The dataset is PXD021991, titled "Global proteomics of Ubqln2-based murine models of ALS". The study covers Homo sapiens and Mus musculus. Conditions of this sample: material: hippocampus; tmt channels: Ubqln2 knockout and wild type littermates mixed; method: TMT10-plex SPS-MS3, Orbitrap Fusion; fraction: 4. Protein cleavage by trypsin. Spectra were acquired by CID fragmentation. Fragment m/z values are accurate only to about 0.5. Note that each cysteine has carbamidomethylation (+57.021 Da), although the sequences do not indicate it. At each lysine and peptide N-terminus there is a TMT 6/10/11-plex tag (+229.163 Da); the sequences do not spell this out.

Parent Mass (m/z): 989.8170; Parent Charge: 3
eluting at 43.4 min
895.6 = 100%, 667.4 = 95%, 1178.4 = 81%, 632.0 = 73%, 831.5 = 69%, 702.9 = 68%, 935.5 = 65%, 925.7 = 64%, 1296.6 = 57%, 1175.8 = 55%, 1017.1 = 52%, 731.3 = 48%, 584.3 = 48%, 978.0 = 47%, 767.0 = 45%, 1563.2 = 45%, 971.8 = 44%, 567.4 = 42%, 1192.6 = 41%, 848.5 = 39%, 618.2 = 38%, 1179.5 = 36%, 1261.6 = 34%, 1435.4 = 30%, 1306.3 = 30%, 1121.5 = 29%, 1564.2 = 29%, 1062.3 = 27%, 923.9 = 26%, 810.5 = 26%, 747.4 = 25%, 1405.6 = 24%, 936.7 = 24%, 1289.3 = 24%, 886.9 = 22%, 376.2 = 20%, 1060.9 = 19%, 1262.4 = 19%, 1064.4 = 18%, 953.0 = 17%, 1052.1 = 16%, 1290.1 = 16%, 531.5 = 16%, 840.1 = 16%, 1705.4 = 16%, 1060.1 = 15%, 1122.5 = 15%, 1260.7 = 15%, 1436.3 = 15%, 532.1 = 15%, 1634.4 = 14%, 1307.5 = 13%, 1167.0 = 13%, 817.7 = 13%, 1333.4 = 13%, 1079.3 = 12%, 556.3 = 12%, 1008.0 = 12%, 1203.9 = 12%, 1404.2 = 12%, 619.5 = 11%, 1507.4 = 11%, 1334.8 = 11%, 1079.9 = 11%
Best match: ASPVPEDHAEAAGAEQGGESTEGNAK (prob. 99%)
Modified residues: only the fixed ones | Molecular formula: C117[13C]8H197N33[15N]2O48 | Monoisotopic mass: 2966.4259 Da | Matched intensity: 74% | Organism: Mus musculus | Observed mass: 2966.429 Da
Labelled peaks:
mz,ion
895.6,b16++
667.4,b11++
1178.4,y10
632.0,b10++
831.5,b15++
702.9,b12++
935.5,y7
1296.6,b25++
1175.8,b22++
1017.1,b19++
731.3,b13++
584.3,b4
767.0,b14++
567.4,b9++
1192.6,y22++
848.5,y6
618.2,y4
1179.5,y10 isotope
1261.6,b24++
1435.4,y12
1306.3,y11
1121.5,y9
1062.3,b8
923.9,b17++
810.5,b6
747.4,y5
886.9,b16-NH3++ or b16-H2O++
376.2,y1
1060.9,b20++
1064.4,y8
1122.5,y9 isotope
1436.3,y12 isotope
1307.5,y11 isotope
1167.0,b22-NH3++ or b22-H2O++
817.7,y15++
1333.4,b11
1079.3,y20++
556.3,a4
1008.0,b19-H2O++
1203.9,b23++